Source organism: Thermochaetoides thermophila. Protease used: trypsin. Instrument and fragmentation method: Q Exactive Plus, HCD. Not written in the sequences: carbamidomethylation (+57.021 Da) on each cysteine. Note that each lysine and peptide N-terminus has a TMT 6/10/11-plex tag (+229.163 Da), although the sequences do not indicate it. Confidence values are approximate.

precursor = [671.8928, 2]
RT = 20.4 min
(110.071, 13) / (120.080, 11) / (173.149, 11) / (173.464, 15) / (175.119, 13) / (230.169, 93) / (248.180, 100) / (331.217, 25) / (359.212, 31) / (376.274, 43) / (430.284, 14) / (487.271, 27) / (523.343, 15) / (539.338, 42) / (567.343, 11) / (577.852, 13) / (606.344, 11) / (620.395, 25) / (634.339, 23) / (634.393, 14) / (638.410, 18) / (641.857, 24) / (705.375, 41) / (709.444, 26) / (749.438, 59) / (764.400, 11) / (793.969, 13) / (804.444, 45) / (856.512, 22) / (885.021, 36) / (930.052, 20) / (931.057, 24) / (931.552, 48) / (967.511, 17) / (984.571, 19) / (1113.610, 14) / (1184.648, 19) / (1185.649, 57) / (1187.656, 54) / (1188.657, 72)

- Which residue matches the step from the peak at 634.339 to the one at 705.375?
  A gap of 71.036 fits alanine (A), residue mass 71.037.

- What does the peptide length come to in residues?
  Residue count: 7.

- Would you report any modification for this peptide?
  Negative.

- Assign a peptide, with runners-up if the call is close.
  EQFAVYK, firm, 99%

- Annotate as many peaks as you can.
  120.080 F immonium
230.169 cleaved tag
331.217 a1
359.212 b1
376.274 y1
487.271 b2
539.338 y2
606.344 a3
620.395 y3-H2O
634.339 b3
638.410 y3
705.375 b4
709.444 y4
804.444 b5
856.512 y5
967.511 b6
984.571 y6

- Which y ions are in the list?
  y1, y2, y3, y4, y5 and y6.

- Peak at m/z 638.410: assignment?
  m/z 638.410 is labelled y3, which refers to the last 3 residues (VYK), charge 1+.

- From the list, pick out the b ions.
  b1, b2, b3, b4, b5 and b6.

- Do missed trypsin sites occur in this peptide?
  It has none.